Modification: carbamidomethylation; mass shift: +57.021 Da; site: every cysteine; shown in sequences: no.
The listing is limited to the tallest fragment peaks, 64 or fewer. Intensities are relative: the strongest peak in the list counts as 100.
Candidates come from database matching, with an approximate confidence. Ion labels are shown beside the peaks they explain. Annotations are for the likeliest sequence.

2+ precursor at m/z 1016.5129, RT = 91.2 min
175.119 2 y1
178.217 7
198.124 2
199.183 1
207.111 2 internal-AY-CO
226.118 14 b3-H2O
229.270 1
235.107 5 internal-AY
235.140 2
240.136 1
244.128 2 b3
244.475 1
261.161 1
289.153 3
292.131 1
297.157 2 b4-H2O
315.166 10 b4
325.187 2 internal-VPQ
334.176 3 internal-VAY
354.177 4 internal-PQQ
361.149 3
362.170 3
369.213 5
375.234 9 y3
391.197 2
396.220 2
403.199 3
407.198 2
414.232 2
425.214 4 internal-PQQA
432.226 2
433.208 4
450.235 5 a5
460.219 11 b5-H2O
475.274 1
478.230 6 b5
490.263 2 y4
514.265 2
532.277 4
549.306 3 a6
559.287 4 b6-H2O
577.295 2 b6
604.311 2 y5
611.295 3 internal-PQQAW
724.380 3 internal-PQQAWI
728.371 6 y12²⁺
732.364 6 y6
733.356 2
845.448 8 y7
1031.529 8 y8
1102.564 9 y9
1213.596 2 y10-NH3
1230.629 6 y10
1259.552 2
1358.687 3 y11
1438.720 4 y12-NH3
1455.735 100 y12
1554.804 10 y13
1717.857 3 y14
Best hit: GSVAYVPQQAWIQNDSLR (confidence 99%)
PTMs: none; Formula: C90H138N26O28; Calculated monoisotopic mass: 2031.0174 Da; Share of listed intensity explained: 82%; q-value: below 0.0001; Neutral mass: 2031.011 Da; Stretches of unproven order: G1-V3, S16-L17

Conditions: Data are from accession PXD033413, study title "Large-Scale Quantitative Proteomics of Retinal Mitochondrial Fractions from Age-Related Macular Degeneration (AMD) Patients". Biological source: Homo sapiens. Sample conditions: material: retinal pigment epithelium, organelle-enriched fraction; clinical group: early AMD (Minnesota Grading System stage 2). The proteins had been digested by trypsin. The instrument used was Orbitrap Fusion Lumos.